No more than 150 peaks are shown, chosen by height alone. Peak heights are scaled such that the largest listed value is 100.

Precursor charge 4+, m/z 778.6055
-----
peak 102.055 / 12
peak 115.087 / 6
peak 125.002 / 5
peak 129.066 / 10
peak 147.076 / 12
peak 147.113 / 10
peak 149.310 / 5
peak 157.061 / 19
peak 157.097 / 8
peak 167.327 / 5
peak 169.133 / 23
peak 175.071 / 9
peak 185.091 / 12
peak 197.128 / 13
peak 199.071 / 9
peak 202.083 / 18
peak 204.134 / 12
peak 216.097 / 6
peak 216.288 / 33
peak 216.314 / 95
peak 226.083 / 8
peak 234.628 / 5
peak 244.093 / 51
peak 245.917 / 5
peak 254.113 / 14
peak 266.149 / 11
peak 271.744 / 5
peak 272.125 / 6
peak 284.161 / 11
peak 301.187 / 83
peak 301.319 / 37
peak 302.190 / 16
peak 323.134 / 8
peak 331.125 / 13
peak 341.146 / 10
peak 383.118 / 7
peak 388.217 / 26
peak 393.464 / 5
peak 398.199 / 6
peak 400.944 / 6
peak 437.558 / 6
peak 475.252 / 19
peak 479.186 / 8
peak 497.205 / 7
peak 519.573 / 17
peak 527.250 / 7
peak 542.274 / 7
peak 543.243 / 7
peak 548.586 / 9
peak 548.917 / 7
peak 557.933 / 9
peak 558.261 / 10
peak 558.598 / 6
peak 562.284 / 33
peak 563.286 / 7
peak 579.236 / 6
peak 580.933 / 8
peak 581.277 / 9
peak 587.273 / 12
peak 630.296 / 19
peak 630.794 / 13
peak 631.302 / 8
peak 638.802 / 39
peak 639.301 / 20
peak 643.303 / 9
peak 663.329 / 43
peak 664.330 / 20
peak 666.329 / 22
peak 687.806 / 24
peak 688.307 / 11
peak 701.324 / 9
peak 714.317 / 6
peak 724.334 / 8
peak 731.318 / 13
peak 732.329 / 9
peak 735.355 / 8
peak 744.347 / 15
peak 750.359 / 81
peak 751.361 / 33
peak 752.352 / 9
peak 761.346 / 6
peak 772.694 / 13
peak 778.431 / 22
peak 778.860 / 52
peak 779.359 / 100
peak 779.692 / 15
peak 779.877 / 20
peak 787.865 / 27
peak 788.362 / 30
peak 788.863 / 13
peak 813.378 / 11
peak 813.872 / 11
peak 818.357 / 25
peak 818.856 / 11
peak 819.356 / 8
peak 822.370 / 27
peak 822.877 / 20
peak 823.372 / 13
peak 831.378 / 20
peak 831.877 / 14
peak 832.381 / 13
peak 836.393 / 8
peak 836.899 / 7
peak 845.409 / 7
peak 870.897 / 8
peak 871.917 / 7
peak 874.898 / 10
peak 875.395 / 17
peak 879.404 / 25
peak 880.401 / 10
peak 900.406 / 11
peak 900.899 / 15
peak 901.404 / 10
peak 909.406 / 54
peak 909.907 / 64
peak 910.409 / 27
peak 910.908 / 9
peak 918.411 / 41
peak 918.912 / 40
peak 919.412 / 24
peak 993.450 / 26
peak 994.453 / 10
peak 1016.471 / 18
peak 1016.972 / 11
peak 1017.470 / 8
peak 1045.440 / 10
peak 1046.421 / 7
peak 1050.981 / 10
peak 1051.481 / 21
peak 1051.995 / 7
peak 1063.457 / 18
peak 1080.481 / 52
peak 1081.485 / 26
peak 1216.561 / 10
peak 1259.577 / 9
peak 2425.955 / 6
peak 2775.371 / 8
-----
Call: SSSPSSPAAVNHHSSSDISPVSNESTSSSPGK
Confidence in the match: 98%
Explained intensity: 59%; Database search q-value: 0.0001; Protein: Peroxisomal membrane protein PEX14 (Pex14, Q9R0A0); Taxon: Mus musculus
Matched peaks: y3 (301.187); y8 (750.359); b19-H2O^2 iso1 (909.907); b19-H2O^2 (909.406); y11 (1080.481); b3-H2O (244.093); y7 (663.329); b19^2 (918.411); b19^2 iso1 (918.912); y13^2 (638.802); y6 (562.284); y8 iso1 (751.361); y16-NH3^2 iso1 (788.362); y16-NH3^2 (787.865); b19-H2O^2 iso2 (910.409); y10 (993.450); y11 iso1 (1081.485); y4 (388.217); b17^2 (818.357); y9 (879.404); b19^2 iso2 (919.412); int PV-CO (169.133); b22-NH3^2 (1051.481); y13^2 iso1 (639.301); y7 iso1 (664.330); y17-NH3^2 (831.378); b2-H2O (157.061); y5 (475.252); b13^2 (630.296); int SN (202.083); b21^2 (1016.471); y11-NH3 (1063.457); b18^2 iso1 (875.395); y3 iso1 (302.190); y17-NH3^2 iso1 (831.877); int SSP-H2O (254.113); int SNE (331.125); b13^2 iso1 (630.794); y16-NH3^2 iso2 (788.863); int PV (197.128); y17-NH3^2 iso2 (832.381); y2 (204.134); int SP (185.091); a2 (147.076); immonium E (102.055); y3-NH3 (284.161); b17^2 iso1 (818.856); b21^2 iso1 (1016.972); b4-H2O (341.146); y1 (147.113); b18^2 (874.898); y9 iso1 (880.401); b22-H2O^2 (1050.981); y10 iso1 (994.453); b2 (175.071); b13 (1259.577); y12-H2O^2 (581.277); b19-H2O^2 iso3 (910.908); int SP-CO (157.097); b17^2 iso2 (819.356); b21^2 iso2 (1017.470); y6 iso1 (563.286); int PVSNE (527.250); int SSP (272.125)

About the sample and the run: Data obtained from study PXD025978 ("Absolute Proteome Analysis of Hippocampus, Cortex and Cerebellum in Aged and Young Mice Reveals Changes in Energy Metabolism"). Sample species: Mus musculus. Recorded for this sample: strain: C57BL/10J; extract: SDS lysate, MED FASP LysC and trypsin digest. The digesting enzyme was trypsin. Spectra from Q Exactive HF, fragmentation method HCD.